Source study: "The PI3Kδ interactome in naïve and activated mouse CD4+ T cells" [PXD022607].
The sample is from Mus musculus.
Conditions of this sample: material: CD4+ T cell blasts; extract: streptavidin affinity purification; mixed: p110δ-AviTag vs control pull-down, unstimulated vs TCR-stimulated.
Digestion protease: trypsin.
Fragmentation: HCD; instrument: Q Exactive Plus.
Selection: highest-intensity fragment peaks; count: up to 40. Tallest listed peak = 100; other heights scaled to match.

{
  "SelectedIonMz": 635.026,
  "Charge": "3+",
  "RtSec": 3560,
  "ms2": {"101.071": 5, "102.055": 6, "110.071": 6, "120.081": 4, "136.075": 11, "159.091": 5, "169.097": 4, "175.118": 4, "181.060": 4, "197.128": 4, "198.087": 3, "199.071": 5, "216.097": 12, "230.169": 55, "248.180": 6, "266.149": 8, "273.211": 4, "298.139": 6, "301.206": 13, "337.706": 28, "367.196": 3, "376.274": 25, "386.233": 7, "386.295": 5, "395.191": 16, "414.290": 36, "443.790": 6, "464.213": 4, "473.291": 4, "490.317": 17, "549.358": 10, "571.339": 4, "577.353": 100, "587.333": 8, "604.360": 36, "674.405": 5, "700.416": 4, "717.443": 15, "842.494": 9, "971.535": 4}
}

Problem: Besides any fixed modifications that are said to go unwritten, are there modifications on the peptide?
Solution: Yes, the peptide has a TMT 6/10/11-plex tag on the N-terminus and a TMT 6/10/11-plex tag on K13.

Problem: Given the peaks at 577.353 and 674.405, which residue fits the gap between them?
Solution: The gap amounts to 97.052; the matching residue is proline (P) at residue mass 97.053.

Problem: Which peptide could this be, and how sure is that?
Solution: [TMT6plex]-ALYPPAESQLNNK[TMT6plex]
Confidence: very strong

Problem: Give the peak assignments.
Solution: 101.071 -> immonium Q, 102.055 -> immonium E, 136.075 -> immonium Y, 169.097 -> PA internal, 198.087 -> SQ-H2O internal, 216.097 -> SQ internal, 230.169 -> intact tag, 266.149 -> PPA internal, 273.211 -> a1, 298.139 -> PAE internal, 301.206 -> b1, 376.274 -> y1, 386.295 -> a2, 395.191 -> PPAE internal, 414.290 -> b2, 473.291 -> y2-NH3, 490.317 -> y2, 549.358 -> a3, 577.353 -> b3, 587.333 -> y3-NH3, 604.360 -> y3, 674.405 -> b4, 700.416 -> y4-NH3, 717.443 -> y4, 842.494 -> b6, 971.535 -> b7

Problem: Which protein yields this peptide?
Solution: Signal transducing adapter molecule 2 (Stam2, O88811), residues 190 to 202.

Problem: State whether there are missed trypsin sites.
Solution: It has none.

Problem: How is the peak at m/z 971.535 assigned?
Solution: The peak at m/z 971.535 belongs to b7, i.e. the first 7 residues (ALYPPAE), charge 1+.